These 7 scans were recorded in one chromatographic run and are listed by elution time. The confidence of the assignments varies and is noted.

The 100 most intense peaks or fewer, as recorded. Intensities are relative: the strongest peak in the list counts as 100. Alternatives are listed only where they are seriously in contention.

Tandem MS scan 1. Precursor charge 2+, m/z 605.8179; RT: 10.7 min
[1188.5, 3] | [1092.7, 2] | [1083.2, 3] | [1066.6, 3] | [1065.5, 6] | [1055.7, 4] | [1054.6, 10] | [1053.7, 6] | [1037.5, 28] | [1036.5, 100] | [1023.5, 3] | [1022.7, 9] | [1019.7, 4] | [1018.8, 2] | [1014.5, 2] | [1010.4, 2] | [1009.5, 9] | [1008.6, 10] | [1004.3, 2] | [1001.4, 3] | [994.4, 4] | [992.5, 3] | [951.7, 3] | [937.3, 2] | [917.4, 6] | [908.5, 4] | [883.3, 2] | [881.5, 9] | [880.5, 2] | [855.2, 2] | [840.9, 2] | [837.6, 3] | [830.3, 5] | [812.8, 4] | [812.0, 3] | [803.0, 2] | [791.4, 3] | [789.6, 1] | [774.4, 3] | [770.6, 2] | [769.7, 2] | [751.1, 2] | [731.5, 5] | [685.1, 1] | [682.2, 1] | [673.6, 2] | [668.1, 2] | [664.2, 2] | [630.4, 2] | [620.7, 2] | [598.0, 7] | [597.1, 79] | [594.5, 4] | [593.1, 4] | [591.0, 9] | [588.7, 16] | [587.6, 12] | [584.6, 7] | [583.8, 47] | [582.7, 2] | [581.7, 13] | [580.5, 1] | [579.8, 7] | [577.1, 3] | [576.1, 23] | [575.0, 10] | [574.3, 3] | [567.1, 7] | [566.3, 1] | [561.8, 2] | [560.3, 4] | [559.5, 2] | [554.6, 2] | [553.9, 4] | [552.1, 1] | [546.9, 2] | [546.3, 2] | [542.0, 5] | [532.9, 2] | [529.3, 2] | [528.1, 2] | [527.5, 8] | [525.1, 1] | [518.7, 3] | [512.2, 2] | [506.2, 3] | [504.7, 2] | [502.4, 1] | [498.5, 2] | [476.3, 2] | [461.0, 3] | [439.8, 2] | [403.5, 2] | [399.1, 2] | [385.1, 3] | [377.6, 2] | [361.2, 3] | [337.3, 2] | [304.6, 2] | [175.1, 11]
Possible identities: no reliable match

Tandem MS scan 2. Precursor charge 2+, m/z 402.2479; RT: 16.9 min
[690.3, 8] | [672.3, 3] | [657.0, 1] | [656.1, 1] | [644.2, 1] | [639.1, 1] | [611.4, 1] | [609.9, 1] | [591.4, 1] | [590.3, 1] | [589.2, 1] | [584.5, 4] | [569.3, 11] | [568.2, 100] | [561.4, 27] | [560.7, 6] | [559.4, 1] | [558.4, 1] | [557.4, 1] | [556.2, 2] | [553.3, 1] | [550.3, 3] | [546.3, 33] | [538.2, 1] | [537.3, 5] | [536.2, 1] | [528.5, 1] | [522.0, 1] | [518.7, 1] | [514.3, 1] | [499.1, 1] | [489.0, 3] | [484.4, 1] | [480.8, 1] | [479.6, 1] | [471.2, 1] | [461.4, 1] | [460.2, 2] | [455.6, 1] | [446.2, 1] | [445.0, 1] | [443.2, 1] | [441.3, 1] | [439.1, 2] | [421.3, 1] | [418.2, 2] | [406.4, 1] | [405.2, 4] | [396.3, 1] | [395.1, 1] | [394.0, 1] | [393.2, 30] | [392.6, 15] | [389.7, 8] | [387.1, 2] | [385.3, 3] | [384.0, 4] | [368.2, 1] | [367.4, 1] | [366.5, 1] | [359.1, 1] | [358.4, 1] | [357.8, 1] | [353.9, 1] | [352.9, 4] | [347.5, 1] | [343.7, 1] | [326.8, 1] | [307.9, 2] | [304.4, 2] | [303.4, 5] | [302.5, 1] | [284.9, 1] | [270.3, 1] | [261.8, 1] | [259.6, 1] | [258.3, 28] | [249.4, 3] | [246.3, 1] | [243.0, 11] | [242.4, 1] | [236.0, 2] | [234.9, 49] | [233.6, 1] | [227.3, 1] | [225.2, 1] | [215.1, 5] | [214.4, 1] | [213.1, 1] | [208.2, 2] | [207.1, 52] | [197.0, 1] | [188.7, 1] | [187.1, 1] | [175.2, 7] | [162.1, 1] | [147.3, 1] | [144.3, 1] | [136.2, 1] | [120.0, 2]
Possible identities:
* IETIVTK [70%]
* none of these [30%]
Peaks accounted for:
y5	561.4
y6	690.3
b2	243.0
y6-H2O	672.3
b4-H2O	439.1
a2	215.1
prec-H2O++	393.2

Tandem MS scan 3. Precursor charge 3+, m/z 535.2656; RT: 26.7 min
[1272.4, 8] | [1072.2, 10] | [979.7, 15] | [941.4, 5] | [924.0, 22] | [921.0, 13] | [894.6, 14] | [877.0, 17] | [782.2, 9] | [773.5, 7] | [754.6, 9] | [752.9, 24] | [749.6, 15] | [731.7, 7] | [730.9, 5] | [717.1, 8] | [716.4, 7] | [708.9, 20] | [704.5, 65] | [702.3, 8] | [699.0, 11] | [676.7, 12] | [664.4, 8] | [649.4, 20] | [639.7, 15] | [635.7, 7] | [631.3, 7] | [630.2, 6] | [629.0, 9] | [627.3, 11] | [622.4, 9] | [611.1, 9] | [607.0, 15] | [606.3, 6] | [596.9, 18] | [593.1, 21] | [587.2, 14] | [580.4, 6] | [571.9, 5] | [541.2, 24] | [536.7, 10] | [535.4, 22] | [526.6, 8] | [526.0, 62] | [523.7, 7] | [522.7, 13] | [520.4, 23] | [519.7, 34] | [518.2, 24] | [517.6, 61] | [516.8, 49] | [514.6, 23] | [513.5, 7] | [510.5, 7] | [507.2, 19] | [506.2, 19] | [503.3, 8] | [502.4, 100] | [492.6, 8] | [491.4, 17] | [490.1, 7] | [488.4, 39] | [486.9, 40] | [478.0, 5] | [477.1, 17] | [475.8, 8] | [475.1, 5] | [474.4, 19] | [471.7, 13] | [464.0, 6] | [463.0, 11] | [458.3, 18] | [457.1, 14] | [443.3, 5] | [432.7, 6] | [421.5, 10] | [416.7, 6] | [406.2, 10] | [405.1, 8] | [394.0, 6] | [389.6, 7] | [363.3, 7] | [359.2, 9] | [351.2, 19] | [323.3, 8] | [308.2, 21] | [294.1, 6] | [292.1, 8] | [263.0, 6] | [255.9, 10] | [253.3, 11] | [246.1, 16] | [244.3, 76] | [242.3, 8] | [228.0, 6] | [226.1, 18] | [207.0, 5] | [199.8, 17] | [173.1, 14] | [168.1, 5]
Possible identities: no reliable match

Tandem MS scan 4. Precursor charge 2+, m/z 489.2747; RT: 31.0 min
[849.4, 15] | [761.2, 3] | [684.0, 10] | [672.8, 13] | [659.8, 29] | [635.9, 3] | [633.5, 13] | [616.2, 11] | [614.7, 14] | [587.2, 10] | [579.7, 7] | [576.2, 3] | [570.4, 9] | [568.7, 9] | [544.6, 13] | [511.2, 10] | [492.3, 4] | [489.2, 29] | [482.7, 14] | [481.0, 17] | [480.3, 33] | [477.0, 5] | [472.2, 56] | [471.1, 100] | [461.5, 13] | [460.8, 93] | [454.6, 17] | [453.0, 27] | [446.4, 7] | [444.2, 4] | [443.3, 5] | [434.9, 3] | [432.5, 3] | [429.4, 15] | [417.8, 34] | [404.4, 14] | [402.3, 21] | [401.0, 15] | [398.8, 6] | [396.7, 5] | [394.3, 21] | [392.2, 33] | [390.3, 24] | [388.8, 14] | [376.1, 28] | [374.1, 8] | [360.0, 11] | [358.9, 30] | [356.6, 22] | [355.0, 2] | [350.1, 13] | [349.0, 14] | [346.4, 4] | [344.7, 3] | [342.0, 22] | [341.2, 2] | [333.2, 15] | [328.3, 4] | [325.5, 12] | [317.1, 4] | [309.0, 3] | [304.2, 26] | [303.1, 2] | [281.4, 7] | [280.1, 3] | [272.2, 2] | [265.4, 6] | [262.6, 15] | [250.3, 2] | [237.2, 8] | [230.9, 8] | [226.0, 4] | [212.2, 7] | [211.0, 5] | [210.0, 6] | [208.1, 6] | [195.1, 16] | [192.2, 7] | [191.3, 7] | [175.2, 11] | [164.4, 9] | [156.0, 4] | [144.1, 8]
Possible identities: no confident match

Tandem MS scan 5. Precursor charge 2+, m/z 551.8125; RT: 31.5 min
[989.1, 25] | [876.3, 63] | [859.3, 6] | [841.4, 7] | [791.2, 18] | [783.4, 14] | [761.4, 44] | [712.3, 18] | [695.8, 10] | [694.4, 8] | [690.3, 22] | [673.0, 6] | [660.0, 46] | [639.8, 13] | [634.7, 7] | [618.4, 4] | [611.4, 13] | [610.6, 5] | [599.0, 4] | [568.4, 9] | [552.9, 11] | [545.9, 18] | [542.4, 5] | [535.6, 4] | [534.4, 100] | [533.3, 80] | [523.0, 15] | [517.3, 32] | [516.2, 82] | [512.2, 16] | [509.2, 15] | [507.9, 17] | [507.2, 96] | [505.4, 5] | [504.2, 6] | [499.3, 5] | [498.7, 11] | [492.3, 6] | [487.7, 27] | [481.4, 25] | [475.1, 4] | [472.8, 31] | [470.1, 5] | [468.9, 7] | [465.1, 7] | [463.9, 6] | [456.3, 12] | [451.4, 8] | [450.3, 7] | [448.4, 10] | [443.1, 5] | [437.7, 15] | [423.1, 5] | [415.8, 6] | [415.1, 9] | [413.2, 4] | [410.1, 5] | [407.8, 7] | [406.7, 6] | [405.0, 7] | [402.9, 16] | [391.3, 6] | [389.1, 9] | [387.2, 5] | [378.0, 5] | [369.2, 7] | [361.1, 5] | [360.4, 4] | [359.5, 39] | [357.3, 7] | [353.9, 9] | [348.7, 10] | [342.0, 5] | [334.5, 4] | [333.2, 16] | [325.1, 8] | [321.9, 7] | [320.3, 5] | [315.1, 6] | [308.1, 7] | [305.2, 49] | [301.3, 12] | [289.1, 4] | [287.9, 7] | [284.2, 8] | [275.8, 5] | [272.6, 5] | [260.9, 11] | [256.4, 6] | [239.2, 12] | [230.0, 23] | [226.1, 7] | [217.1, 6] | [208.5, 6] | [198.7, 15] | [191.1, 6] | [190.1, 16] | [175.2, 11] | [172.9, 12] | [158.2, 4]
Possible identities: none found

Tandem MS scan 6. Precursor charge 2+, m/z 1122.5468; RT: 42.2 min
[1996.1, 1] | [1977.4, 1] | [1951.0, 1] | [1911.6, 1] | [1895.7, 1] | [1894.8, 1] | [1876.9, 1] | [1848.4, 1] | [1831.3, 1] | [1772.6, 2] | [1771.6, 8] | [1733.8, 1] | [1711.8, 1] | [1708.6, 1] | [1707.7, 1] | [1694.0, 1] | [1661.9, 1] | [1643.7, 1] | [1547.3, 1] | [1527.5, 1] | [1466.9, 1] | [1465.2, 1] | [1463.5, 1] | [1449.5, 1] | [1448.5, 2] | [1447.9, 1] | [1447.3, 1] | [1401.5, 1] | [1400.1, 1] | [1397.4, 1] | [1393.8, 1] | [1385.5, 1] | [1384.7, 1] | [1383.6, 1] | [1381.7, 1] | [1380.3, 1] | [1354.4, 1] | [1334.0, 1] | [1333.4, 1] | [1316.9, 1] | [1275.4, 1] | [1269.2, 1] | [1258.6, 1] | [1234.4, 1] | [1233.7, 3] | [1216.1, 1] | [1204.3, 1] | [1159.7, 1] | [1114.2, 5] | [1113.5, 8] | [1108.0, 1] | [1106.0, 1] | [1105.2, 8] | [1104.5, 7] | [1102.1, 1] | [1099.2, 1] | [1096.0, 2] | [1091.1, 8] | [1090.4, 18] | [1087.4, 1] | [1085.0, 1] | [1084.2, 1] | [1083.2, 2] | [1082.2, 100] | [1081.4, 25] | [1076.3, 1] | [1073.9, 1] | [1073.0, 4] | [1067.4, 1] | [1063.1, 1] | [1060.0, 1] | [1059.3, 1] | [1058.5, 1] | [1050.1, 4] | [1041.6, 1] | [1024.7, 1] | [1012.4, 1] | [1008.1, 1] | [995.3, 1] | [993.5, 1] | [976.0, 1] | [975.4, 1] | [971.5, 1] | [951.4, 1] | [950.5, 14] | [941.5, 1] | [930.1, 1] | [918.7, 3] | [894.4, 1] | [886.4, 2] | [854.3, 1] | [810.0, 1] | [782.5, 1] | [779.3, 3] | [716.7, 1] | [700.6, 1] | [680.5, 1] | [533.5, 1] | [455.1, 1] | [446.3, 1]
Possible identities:
* QTDKPFM(ox)M(ox)PIEDVFSITGR [90%]
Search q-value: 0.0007 | Protein match: Elongation factor Tu (tuf, A0A2T5IP87) | Order taken from the database: Q1-D3, P5-M8, P9-D12, V13-R19
Peaks accounted for:
y7	779.3
y11	1233.7
y15	1771.6
y16++	950.5
b9-H2O	1090.4
b12-NH3	1448.5
prec-H2O++	1113.5
prec-NH3++	1114.2
b12-NH3 isotope	1449.5
y15 isotope	1772.6

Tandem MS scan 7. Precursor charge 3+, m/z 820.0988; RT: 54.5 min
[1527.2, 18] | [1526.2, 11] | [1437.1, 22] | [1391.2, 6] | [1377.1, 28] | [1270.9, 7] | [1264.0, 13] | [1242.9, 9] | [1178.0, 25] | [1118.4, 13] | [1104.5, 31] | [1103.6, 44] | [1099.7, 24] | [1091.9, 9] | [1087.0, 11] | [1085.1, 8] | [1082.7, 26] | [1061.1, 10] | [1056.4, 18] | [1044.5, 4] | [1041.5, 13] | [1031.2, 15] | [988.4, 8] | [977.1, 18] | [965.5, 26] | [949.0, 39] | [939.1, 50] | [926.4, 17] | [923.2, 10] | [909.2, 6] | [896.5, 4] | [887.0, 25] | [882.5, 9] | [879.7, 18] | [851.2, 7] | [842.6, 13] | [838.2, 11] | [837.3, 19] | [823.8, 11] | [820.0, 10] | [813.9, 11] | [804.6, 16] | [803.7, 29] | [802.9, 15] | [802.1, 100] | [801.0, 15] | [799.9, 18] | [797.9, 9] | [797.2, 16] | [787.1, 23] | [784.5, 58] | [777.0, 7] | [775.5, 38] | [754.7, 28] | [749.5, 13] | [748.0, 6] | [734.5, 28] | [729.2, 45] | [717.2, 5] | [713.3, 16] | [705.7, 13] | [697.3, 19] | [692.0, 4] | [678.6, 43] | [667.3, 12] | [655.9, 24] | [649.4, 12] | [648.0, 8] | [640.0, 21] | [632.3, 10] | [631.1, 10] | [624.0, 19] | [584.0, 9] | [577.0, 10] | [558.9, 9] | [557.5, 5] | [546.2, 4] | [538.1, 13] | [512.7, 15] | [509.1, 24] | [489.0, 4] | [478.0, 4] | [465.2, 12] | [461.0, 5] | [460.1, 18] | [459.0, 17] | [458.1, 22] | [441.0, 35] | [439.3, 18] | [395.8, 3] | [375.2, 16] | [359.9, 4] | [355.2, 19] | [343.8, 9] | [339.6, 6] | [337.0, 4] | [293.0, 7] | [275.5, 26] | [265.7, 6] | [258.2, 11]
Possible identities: not identified

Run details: Sample species: Trichococcus patagoniensis. The sample: strain: DSM 18806T; material: cells; treatment: growth at 30 °C; extract: French press lysate, in-gel tryptic digest; fraction: gel slice b. Proteolysis: trypsin. For these measurements the instrument was LTQ Orbitrap and fragmentation was done by CID. Fragments were measured at unit resolution, so match them within 0.5 m/z.